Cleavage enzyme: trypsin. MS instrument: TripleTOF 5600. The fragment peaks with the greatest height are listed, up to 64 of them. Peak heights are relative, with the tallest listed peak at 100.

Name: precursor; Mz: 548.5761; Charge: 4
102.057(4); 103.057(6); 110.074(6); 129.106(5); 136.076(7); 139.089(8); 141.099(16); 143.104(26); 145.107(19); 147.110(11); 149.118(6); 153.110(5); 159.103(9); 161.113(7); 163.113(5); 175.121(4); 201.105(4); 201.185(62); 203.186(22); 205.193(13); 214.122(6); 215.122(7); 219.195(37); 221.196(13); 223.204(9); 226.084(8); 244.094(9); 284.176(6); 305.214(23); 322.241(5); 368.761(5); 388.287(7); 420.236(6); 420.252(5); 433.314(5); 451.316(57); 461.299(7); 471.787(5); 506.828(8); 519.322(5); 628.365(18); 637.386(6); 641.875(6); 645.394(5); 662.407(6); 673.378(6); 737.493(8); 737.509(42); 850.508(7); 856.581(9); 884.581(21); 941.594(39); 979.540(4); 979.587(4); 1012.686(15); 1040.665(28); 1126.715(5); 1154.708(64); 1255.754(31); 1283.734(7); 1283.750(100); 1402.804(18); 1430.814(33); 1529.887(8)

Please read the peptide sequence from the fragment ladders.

Charge 4+ and m/z 548.5761 put the neutral mass of the precursor at 2190.275 Da.

b ladder as read from the N-terminus, with a proton (1.007) as the base:
b1 737.509: +736.502 = K(+304.21) with the terminal +304.21
b2 884.581: +147.072 = F
b3 941.594: +57.013 = G
b4 1040.665: +99.071 = V
b5 1154.708: +114.043 = N
b6 1283.750: +129.042 = E
b7 1430.814: +147.064 = F
b8 1529.887: +99.073 = V
Gap from the last b ion to MH+ - H2O: 643.39 = an unresolved gap

Partial sequence: (itraq8)-K(itraq8)FGVNEFV[643.39 Da].

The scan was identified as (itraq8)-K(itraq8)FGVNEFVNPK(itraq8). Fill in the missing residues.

NPK(itraq8) weighs 643.396, for the gap of 643.39.
The whole peptide comes to 2190.293 Da, against 2190.275 measured.

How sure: 0.99
Annotation:
- 1283.750: b6
- 1154.708: b5
- 451.316: y1
- 737.509: b1
- 941.594: b3
- 1430.814: b7
- 1255.754: a6
- 1040.665: b4
- 884.581: b2
- 244.094: int(NE)
- 856.581: a2
- 1529.887: b8
- 662.407: y3
- 1126.715: a5